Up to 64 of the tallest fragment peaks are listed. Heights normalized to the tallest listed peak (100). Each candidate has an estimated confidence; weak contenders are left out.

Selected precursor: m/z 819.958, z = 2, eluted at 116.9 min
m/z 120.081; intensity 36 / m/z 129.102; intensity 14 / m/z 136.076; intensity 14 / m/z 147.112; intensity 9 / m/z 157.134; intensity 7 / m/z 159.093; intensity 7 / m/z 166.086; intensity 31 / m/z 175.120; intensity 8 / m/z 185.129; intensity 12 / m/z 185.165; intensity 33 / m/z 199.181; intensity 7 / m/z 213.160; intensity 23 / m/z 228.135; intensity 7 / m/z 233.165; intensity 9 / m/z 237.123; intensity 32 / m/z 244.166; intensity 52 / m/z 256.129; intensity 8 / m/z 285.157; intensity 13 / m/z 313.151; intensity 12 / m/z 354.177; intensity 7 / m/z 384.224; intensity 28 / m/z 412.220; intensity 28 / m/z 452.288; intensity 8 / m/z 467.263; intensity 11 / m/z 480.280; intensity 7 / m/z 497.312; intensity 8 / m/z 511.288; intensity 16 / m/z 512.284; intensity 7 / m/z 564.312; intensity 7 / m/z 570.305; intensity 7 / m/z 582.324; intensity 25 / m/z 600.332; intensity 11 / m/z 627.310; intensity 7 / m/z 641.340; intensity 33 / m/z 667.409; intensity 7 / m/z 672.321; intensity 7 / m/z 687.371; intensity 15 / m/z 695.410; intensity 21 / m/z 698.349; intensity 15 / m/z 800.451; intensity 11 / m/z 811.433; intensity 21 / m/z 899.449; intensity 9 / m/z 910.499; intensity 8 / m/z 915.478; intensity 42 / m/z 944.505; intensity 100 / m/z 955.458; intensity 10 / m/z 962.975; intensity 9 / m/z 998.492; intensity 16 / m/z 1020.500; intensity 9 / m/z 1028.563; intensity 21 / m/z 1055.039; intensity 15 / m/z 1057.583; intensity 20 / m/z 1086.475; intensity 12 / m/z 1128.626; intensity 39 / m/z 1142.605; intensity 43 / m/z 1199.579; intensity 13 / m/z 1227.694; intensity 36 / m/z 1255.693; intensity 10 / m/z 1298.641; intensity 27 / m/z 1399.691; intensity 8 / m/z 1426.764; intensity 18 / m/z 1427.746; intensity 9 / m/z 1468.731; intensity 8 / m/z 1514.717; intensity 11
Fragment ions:
147.112	y1 +K
244.166	y2 +P
600.332	y6
687.371	y7 +S
800.451	y8 +L
915.478	y9 +D
1028.563	y10 +I
1142.605	y11 +N
1255.693	y12 +L
1426.764	y14 +GN
213.160	b2 +VL
384.224	b4 +GN
497.312	b5 +L
129.102	y1-18
412.220	y4-18
582.324	y6-18
480.280	b5-17
185.165	a2
811.433	precursor-17^2
285.157	LGN internal
Peptide matches: {"VLGNLNIDLSGLADPK": "99%"}
PTMs: none
Calculated mass: 1637.8988 Da
Matched intensity: 38%
Bond coverage: 10 of 15
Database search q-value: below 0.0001
Likely co-fragmented peptide: FAITHAPGC[Carbamidomethyl]MLVTDKPNAALIAF [z=3] - y1 166.086, y2 237.123, b5 570.305, b6 641.340, b12 1298.641, b13 1399.691, b14 1514.717

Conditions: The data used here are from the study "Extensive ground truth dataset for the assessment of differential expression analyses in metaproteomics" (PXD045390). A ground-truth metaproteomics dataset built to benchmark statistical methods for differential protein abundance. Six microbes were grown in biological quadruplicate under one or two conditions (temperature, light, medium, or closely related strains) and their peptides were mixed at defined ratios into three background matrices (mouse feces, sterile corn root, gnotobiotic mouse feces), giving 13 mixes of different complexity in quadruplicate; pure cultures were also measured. The protein sample was treated with trypsin for digestion. These are HCD spectra acquired on Orbitrap Exploris 480.